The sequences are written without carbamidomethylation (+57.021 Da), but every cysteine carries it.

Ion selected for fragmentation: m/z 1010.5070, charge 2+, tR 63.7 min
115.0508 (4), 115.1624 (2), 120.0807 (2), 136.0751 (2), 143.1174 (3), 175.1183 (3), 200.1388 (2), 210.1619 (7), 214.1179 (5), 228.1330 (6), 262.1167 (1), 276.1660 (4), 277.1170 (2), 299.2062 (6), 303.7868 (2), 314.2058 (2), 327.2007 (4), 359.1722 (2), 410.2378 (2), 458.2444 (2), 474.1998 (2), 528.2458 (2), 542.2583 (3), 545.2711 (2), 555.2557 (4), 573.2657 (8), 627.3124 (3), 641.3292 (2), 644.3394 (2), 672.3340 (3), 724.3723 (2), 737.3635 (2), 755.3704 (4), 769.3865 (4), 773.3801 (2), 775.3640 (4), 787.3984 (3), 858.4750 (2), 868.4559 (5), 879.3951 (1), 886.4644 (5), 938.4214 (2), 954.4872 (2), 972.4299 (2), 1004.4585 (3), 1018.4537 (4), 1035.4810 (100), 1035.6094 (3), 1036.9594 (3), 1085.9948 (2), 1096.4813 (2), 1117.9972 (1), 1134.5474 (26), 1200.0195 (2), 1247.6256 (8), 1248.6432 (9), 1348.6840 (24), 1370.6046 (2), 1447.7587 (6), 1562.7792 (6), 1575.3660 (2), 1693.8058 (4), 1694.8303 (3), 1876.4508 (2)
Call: VGGIMDVTLVPYGNAQETR
Match probability: 99%
Other possibilities: none close
Mods: none
Molecular formula: C87H142N24O29S
Precursor mass error: -5.0 ppm
Share of listed intensity explained: 76%
Bonds covered: 12 of 18
Source protein: Gamma-interferon-inducible lysosomal thiol reductase-like (LOC116299510, A0A6P8IA42)
Location: 55-73
Neutral mass: 2018.999 Da
Residues the ladder does not order: V1-G3, G13-E17
Explained peaks: 175.12: y1; 276.17: y2; 775.36: y7; 938.42: y8; 1035.48: y9; 1134.55: y10; 1247.63: y11; 1348.68: y12; 1447.76: y13; 724.37: y13++; 1562.78: y14; 1693.81: y15; 214.12: b3; 327.20: b4; 458.24: b5; 573.27: b6; 672.33: b7; 773.38: b8; 886.46: b9; 1018.45: y9-NH3; 555.26: b6-H2O; 755.37: b8-H2O; 868.46: b9-H2O; 299.21: a4; 545.27: a6; 644.34: a7; 858.48: a9; 115.05: internal GG; 228.13: internal GGI; 314.21: internal VTL; 359.17: internal GGIM; 136.08: immonium Y

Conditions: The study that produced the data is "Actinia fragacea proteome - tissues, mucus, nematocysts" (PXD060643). Taxonomy: Actinia fragacea. The peptides come from proteins digested with trypsin. Acquired on Q Exactive HF with HCD.